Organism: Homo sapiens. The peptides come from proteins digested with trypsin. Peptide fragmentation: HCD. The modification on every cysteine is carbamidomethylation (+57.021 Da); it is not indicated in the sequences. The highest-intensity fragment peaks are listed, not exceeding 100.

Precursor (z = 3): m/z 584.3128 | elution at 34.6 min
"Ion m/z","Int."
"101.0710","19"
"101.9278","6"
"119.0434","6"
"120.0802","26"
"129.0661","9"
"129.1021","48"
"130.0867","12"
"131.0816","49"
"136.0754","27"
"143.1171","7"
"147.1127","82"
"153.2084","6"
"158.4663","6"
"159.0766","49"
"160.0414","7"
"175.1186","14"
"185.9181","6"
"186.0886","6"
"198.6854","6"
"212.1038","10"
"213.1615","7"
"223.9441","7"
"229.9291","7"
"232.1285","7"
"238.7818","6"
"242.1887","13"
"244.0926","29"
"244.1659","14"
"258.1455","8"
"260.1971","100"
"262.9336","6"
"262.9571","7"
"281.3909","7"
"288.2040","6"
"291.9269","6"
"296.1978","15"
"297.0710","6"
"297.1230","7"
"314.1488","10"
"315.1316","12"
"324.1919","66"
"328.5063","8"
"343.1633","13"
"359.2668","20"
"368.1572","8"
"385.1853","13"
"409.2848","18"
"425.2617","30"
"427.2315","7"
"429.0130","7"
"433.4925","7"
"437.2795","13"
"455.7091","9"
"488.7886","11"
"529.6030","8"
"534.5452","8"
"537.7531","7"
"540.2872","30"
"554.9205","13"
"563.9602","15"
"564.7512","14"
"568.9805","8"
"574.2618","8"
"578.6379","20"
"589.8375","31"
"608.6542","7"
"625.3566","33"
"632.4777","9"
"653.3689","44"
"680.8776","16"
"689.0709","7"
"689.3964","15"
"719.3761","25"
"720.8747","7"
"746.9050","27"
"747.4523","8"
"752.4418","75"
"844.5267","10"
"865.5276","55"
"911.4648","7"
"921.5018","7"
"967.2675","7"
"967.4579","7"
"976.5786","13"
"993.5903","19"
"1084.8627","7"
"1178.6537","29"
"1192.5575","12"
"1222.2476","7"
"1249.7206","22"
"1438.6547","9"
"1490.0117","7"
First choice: SAVDQAGGAQIVIDHLR at M+1
Probability correct: 90%
Runners-up: none
Modifications: none
Formula: C74H124N24O25
Calculated monoisotopic mass: 1748.9169 Da
Share of listed intensity explained: 40%
From protein: Rap1 GTPase-GDP dissociation stimulator 1 (RAP1GDS1, P52306)
Residues: 125-141
Observed mass: 1749.917 Da (M+1 peak)
Peak assignments:
- 101.0710: immonium Q
- 131.0816: a2+
- 159.0766: b2+
- 175.1186: y1+
- 186.0886: int(AGG)
- 258.1455: b3+
- 288.2040: y2+
- 314.1488: int(QAGG)
- 315.1316: int(DQA)
- 343.1633: int(VDQ)
- 425.2617: y3+
- 488.7886: y8-NH3++
- 540.2872: y4+
- 589.8375: y11++
- 625.3566: y12++
- 653.3689: y5+
- 680.8776: y13-NH3++
- 689.3964: y13++
- 746.9050: y14++
- 752.4418: y6+
- 865.5276: y7+
- 993.5903: y8+
- 1178.6537: y11+
- 1249.7206: y12+